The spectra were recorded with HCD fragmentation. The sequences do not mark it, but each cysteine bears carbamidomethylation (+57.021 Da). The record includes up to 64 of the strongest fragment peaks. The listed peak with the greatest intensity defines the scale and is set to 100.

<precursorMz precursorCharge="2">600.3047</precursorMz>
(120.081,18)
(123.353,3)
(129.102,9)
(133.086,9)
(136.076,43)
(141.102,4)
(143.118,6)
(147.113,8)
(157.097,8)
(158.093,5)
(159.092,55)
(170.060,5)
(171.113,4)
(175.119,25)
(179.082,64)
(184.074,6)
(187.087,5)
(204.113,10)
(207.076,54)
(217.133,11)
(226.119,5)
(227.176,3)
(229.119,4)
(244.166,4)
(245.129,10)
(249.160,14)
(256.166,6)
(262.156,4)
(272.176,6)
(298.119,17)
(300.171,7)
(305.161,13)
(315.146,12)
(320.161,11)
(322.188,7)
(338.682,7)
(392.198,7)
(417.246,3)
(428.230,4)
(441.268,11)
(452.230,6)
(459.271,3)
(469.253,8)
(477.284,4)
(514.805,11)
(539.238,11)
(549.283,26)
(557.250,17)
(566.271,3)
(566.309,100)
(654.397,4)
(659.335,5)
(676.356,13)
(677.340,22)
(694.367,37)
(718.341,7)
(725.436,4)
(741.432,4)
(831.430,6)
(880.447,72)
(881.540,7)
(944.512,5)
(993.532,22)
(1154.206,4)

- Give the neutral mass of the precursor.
  With 1.00728 as the proton mass, (m/z − 1.00728) × 2 = 1198.595 Da.

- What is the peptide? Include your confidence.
  (carb)-YLWQPFFR
Estimated confidence: secure, 99%

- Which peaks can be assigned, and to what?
  175.119  y1 +R
322.188  y2 +F
469.253  y3 +F
566.309  y4 +P
694.367  y5 +Q
880.447  y6 +W
993.532  y7 +L
207.076  b1 +(carb)-Y
320.161  b2 +L
158.093  y1-NH3
305.161  y2-NH3
452.230  y3-NH3
549.283  y4-NH3
677.340  y5-NH3
179.082  a1
217.133  internal PF-CO
226.119  internal QP
245.129  internal PF
272.176  internal LW-CO
300.171  internal LW
315.146  internal WQ
392.198  internal PFF
428.230  internal LWQ
120.081  imm. F
136.076  imm. Y
159.092  imm. W